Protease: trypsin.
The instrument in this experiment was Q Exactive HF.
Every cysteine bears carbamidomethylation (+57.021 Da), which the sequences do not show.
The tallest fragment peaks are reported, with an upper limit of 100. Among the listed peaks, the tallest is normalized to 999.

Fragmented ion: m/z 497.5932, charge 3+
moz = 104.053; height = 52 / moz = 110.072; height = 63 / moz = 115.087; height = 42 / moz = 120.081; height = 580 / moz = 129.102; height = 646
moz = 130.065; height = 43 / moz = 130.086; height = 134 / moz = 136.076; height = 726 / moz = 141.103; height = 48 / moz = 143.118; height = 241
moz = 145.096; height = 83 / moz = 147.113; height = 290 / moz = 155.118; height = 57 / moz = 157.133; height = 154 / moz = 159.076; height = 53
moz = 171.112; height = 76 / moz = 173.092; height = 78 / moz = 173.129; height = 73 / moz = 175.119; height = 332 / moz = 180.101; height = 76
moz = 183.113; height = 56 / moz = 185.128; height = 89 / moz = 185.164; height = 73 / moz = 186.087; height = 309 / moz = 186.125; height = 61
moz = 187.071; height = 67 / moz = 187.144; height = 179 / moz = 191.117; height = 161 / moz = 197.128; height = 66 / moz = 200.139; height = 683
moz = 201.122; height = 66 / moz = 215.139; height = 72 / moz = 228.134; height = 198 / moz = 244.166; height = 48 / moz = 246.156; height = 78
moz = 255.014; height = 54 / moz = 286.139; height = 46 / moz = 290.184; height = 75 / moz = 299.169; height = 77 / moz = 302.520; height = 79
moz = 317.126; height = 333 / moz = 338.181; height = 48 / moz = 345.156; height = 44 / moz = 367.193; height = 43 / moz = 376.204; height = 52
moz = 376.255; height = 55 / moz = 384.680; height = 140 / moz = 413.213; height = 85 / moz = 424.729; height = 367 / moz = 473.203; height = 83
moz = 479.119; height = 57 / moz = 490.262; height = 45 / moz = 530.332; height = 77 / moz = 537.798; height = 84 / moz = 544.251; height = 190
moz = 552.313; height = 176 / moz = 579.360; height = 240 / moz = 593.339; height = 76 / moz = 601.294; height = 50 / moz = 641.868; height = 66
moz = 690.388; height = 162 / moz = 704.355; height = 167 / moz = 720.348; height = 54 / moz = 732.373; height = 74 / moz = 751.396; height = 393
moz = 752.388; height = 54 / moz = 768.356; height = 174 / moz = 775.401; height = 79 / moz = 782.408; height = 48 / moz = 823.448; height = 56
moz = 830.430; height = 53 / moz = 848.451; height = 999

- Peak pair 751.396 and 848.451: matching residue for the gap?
  That is a gap of 97.055, so it matches proline (P) (residue mass 97.053).

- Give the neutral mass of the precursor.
  1489.758 Da [(m/z − 1.00728) × 3].

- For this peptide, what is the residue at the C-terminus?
  The residue is lysine (K).

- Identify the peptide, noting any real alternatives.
  NIANMVPPYDKTK
Match confidence: 99%
Not ruled out: none found

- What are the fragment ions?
  104.053 → immonium M
129.102 → y1-H2O
130.086 → y1-NH3
136.076 → immonium Y
147.113 → y1
200.139 → a2
228.134 → b2
299.169 → b3
317.126 → ANM internal
345.156 → NMV internal
367.193 → y6-H2O 2+
376.204 → y6 2+
376.255 → y3
413.213 → b4
424.729 → y7 2+
473.203 → PPYD internal
544.251 → b5
601.294 → PPYDK internal
751.396 → y6
848.451 → y7

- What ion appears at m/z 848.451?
  Peak m/z 848.451 -> y7: the last 7 residues (PPYDKTK), charge 1+.

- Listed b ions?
  b2, b3, b4 and b5.

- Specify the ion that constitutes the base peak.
  The peak at m/z 848.451 is y7: the last 7 residues (PPYDKTK), charge 1+.

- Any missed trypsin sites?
  The missed-cleavage count is 1, with no cut after K11.